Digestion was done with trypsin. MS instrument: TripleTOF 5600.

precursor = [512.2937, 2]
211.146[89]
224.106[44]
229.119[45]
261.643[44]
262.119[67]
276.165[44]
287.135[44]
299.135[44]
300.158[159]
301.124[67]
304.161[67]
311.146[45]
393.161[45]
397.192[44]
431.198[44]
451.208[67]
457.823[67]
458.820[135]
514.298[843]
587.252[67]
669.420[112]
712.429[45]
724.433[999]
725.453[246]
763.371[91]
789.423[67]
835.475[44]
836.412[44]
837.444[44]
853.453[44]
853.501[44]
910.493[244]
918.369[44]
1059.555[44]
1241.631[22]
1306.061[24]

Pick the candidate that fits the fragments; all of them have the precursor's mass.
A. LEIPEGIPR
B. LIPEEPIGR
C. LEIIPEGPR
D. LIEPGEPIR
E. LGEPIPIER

Choice E, LGEPIPIER.

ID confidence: very likely, 95%
Ions assigned: 304.161 is y2 +ER, 514.298 is y4 +PI, 724.433 is y6 +PI, 910.493 is y8 +GE, 300.158 is b3 +LGE, 287.135 is y2-NH3, 211.146 is int PI